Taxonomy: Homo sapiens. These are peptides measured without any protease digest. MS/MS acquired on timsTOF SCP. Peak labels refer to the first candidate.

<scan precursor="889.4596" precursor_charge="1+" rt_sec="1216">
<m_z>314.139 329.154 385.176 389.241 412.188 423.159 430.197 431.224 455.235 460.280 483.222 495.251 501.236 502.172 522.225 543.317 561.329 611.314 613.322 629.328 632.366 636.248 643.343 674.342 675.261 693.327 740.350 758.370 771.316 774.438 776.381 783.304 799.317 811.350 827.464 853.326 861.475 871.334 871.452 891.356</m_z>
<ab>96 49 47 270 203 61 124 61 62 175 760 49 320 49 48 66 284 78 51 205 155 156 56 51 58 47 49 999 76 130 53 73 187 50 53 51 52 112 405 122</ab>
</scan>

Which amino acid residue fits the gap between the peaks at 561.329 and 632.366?
They sit 71.037 apart, and that matches alanine (A) (residue mass 71.037).

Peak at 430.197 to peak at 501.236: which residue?
Observed 71.039, residue mass 71.037, matched to alanine (A).

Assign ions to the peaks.
329.15 b4, 389.24 y3, 412.19 b5-H2O, 430.20 b5, 460.28 y4, 483.22 b6-H2O, 501.24 b6, 543.32 y5-H2O, 561.33 y5, 611.31 b7-H2O, 629.33 b7, 632.37 y6, 740.35 b8-H2O, 758.37 b8, 774.44 y8, 871.45 precursor-H2O

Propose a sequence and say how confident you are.
DAAATAKEI
Conf.: 0.99